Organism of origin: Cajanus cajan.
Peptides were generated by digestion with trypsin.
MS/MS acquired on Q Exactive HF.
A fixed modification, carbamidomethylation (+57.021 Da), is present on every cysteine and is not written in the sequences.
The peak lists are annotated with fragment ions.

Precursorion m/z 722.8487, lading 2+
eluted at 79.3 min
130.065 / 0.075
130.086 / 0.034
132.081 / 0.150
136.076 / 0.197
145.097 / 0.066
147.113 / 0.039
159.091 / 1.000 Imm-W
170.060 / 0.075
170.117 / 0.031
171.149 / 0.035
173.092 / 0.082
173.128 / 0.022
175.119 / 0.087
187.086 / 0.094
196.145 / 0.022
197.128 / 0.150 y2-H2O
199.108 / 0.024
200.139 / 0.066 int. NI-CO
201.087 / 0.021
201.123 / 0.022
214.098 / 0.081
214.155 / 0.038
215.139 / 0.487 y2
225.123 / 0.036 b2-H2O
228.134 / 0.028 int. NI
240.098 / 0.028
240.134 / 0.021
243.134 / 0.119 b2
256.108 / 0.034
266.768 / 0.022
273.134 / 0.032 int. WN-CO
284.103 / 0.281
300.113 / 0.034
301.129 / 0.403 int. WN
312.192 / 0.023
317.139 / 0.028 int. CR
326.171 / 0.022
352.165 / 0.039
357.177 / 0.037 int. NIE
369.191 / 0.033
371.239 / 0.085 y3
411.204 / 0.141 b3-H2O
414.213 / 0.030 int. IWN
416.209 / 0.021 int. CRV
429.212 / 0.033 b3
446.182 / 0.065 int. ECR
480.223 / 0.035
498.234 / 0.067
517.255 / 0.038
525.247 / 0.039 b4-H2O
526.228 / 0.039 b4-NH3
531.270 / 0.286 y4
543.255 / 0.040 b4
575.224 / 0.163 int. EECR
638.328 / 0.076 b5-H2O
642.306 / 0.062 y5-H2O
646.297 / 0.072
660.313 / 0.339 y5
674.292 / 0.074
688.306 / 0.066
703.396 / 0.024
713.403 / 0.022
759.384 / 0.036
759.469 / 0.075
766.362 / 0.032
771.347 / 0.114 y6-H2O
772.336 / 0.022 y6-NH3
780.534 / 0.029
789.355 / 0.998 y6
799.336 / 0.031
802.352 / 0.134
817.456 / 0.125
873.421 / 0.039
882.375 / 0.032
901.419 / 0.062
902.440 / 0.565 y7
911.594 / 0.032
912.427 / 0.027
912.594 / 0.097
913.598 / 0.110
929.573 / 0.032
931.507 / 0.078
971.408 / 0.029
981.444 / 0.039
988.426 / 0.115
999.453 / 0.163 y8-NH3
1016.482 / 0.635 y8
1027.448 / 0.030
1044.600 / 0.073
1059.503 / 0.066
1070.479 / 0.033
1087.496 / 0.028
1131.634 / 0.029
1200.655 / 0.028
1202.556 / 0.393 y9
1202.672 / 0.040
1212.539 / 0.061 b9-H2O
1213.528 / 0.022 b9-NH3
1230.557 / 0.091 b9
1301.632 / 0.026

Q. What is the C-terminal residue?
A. Proline [P].

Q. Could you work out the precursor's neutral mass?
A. (m/z − 1.00728) × 2 = 1443.683 Da.

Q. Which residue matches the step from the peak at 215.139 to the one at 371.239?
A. The step is 156.100; arginine (R) has residue mass 156.101 and matches it.

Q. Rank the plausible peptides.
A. EIWNIEECRVP
How sure: very strong

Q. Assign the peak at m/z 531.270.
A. It is y4 at m/z 531.270: the last 4 residues (CRVP), charge 1+.

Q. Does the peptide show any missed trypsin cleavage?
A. 1 altogether: after R9.

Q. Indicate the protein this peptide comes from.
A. Alpha-1,4 glucan phosphorylase (KK1_015613, A0A151SZD7), residues 832 to 842.

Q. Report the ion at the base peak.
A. For m/z 159.091, the assignment is Imm-W: the immonium ion of tryptophan.